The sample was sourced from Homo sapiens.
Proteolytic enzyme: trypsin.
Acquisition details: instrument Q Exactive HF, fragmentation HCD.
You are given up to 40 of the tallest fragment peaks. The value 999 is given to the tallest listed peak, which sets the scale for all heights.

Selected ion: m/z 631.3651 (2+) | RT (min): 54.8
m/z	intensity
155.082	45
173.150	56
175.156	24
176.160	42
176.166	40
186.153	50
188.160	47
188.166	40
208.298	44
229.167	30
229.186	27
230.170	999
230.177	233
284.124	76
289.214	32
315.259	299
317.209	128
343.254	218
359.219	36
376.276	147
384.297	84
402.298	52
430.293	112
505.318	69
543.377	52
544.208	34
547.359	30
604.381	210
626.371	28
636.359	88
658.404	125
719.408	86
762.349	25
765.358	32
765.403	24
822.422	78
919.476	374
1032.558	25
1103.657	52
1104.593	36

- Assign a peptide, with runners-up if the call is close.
  [+229.1629]-LPGEMEK[+229.1629] (prob. 0.99)

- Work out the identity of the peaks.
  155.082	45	unknown
173.150	56	unknown
175.156	24	unknown
176.160	42	unknown
176.166	40	unknown
186.153	50	unknown
188.160	47	unknown
188.166	40	unknown
208.298	44	unknown
229.167	30	unknown
229.186	27	unknown
230.170	999	whole tag
230.177	233	unknown
284.124	76	int. PGE
289.214	32	unknown
315.259	299	a1
317.209	128	unknown
343.254	218	b1
359.219	36	unknown
376.276	147	y1
384.297	84	unknown
402.298	52	unknown
430.293	112	unknown
505.318	69	y2
543.377	52	unknown
544.208	34	int. PGEME
547.359	30	unknown
604.381	210	unknown
626.371	28	b4
636.359	88	y3
658.404	125	unknown
719.408	86	unknown
762.349	25	unknown
765.358	32	unknown
765.403	24	y4
822.422	78	y5
919.476	374	y6
1032.558	25	unknown
1103.657	52	unknown
1104.593	36	unknown

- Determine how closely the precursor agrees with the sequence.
  The mass error is +0.2 ppm, as the calculated m/z is 631.3650.

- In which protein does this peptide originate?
  Lysophospholipase-like protein 1 (LYPLAL1, Q5VWZ2), residues 229 to 235.

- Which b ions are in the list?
  b1 and b4.

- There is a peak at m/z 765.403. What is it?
  The peak at m/z 765.403 is the ion y4, which here means the last 4 residues (EMEK), charge 1+.